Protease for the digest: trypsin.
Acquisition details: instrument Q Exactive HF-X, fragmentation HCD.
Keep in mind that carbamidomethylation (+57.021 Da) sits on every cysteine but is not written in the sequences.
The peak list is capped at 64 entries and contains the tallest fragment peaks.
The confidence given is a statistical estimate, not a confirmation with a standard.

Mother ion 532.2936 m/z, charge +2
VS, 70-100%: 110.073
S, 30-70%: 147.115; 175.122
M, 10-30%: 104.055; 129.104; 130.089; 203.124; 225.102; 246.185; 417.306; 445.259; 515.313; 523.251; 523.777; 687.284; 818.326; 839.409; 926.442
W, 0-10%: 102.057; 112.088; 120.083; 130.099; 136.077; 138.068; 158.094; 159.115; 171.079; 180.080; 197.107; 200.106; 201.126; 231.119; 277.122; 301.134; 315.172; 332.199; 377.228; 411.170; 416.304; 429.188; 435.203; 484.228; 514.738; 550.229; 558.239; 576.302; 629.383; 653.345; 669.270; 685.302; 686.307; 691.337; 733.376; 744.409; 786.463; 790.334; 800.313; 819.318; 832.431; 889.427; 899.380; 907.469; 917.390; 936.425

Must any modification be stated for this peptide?
The answer is no.

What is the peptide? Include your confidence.
RYDLANVGR
Match probability: 0.99
Close rivals: none in contention

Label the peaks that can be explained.
112.088 (imm(R-NH3)), 136.077 (imm(Y)), 158.094 (y1-NH3), 175.122 (y1), 435.203 (b3), 445.259 (y4), 523.777 (parent-NH3++), 629.383 (y6), 733.376 (b6), 744.409 (y7), 832.431 (b7), 907.469 (y8)
Apparently also in the isolation window: HSADFEMVK (2+, m/z 532.26): 147.115 (y1), 225.102 (b2), 246.185 (y2), 377.228 (y3), 411.170 (b4), 558.239 (b5), 653.345 (y5), 687.284 (b6), 818.326 (b7), 839.409 (y7), 917.390 (b8), 926.442 (y8)